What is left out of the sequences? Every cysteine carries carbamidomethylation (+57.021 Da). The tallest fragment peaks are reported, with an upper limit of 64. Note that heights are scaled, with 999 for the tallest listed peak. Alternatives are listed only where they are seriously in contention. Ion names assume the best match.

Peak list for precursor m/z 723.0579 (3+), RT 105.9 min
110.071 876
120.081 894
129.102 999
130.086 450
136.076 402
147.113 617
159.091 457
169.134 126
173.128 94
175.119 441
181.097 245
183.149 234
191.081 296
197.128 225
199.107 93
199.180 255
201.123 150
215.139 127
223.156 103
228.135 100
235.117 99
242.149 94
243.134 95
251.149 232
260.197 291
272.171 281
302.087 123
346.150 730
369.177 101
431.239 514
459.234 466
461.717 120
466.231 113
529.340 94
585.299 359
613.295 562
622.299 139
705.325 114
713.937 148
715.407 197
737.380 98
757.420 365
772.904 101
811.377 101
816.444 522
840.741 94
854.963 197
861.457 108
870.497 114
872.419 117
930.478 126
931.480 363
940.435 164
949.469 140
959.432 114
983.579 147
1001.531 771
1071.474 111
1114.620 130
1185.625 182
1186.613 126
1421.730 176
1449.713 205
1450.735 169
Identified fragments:
m/z 147.113: y1 +K
m/z 260.197: y2 +I
m/z 737.380: y6
m/z 949.469: y8 +PD
m/z 854.963: y14^2
m/z 346.150: b3 +(pyro)-QPH
m/z 459.234: b4 +L
m/z 622.299: b5 +Y
m/z 772.904: b13^2
m/z 129.102: y1-18
m/z 130.086: y1-17
m/z 466.231: y8-18^2
m/z 191.081: b2-18
m/z 705.325: b6-18
m/z 181.097: a2
m/z 431.239: a4
m/z 110.071: imm(H)
m/z 120.081: imm(F)
m/z 136.076: imm(Y)
Call: (pyro)-QPHLYTLIIRPDNSFEIK, probability 0.99
Modified residues: cyclisation to pyroglutamate on the N-terminus
Matched intensity: 46%
Measured neutral mass: 2166.152 Da
Order taken from the database: Q1-H3, T6-R10, P11-D12, S14-E16

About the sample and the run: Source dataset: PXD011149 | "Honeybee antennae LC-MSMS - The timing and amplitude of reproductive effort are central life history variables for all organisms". The origin of the sample is Apis mellifera. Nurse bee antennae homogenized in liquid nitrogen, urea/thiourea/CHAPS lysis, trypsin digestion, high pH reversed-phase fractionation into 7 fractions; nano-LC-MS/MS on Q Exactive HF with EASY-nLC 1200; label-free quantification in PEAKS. The peptides result from digestion with trypsin.